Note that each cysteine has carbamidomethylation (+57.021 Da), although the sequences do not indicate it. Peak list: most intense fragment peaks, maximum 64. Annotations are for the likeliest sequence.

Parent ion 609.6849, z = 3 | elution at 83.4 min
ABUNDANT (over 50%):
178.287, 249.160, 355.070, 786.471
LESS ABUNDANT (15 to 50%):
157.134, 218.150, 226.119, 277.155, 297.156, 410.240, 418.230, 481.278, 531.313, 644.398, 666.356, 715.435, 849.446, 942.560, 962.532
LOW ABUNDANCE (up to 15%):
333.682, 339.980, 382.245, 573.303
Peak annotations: 218.150: y2 +AK; 418.230: y4 +AE; 531.313: y5 +I; 644.398: y6 +I; 715.435: y7 +A; 786.471: y8 +A; 942.560: y10 +GV; 277.155: b2 +YI; 573.303: b5 +PQA; 249.160: a2; 226.119: internal PQ; 297.156: internal PQA; 410.240: internal IPQA; 481.278: internal PQAIA
Shortlist:
- YIPQAIAQGVAAIIAEAK 99%
Modifications: none; Precursor error: +1.5 ppm; Cleavages seen: 9 of 17; Source protein: UDP-N-acetylmuramoyl-L-alanyl-D-glutamate--2,6-diaminopimelate ligase (murE, Q8X9Z2); Protein positions: 51-68; Observed mass: 1826.033 Da

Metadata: Sample origin: Escherichia coli. Anti-FLAG pulldown with TEV elution; sulfo-SDA crosslinking (50-1000 µM) with UV stimulation at 365 nm; LysC/trypsin digestion; Superdex peptide SEC fractionation; nanoLC on 50 cm EASY-Spray C18; Orbitrap Fusion Lumos DDA with HCD; xiSEARCH. Recorded for this sample: run type: fraction series; strain: K12; material: affinity pull-down eluate from cell lysate; genotype: SPA-tagged nusG; treatment: anti-FLAG pull-down, bait NusG; extract: sulfo-SDA crosslinked tryptic peptides, peptide size exclusion fraction; fraction: SEC fraction 08. Proteins were proteolysed with trypsin. Acquired on Orbitrap Fusion Lumos.